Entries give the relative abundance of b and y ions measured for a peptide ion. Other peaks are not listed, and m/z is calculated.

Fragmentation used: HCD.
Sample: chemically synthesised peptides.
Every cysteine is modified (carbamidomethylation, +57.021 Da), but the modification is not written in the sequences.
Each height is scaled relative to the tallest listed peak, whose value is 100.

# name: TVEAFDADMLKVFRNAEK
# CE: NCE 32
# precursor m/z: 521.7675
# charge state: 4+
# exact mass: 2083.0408
Mass | Abundance | label
147.113 | 10.0 | y1
201.123 | 46.0 | b2
276.155 | 2.0 | y2
330.166 | 3.0 | b3
347.193 | 1.0 | y3
401.203 | 2.0 | b4
412.569 | 2.0 | y10^3
432.240 | 4.0 | y7^2
461.235 | 2.0 | y4
474.590 | 7.0 | y12^3
496.288 | 9.0 | y8^2
512.933 | 9.0 | y13^3
552.830 | 8.0 | y9^2
561.956 | 17.0 | y14^3
585.635 | 3.0 | y15^3
617.337 | 4.0 | y5
618.350 | 26.0 | y10^2
675.864 | 30.0 | y11^2
711.382 | 60.0 | y12^2
764.405 | 12.0 | y6
768.896 | 100.0 | y13^2
842.430 | 46.0 | y14^2
863.473 | 15.0 | y7
869.435 | 3.0 | b15^2
877.948 | 14.0 | y15^2
991.568 | 10.0 | y8
1104.652 | 3.0 | y9
END

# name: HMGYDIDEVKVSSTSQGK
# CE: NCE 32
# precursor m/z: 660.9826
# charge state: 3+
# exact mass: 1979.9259
Mass | Abundance | label
147.113 | 33.0 | y1
204.134 | 33.0 | y2
269.107 | 49.0 | b2
326.128 | 10.0 | b3
419.225 | 13.0 | y4
461.254 | 11.0 | y9^2
520.273 | 11.0 | y5
604.218 | 25.0 | b5
607.305 | 19.0 | y6
644.306 | 21.0 | b11^2
694.337 | 100.0 | y7
717.302 | 11.0 | b6
793.405 | 87.0 | y8
828.410 | 12.0 | y15^2
832.329 | 37.0 | b7
856.921 | 37.0 | y16^2
921.500 | 56.0 | y9
922.441 | 24.0 | y17^2
961.372 | 56.0 | b8
1020.568 | 12.0 | y10
1060.440 | 52.0 | b9
END

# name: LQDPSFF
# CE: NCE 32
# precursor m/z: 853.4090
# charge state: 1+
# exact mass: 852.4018
Mass | Abundance | label
166.086 | 21.0 | y1
242.150 | 40.0 | b2
313.155 | 64.0 | y2
357.177 | 49.0 | b3
400.187 | 16.0 | y3
497.239 | 100.0 | y4
541.262 | 12.0 | b5
612.266 | 19.0 | y5
688.330 | 18.0 | b6
END

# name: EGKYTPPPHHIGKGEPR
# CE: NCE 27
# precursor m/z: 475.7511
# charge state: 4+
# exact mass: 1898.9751
Mass | Abundance | label
187.071 | 1.3 | b2
272.172 | 26.0 | y2
322.180 | 5.2 | y6^2
338.669 | 9.1 | b6^2
376.540 | 2.6 | y10^3
378.722 | 2.6 | y7^2
387.195 | 3.9 | b7^2
408.891 | 9.1 | y11^3
441.242 | 44.2 | y12^3
447.251 | 14.3 | y8^2
458.236 | 13.0 | y4
474.925 | 2.6 | y13^3
515.781 | 22.1 | y9^2
543.611 | 3.9 | b15^3
564.307 | 100.0 | y10^2
579.277 | 14.3 | b5
590.985 | 2.6 | y16^3
612.833 | 89.6 | y11^2
643.352 | 9.1 | y6
661.360 | 23.4 | y12^2
676.330 | 3.9 | b6
756.436 | 3.9 | y7
893.495 | 7.8 | y8
END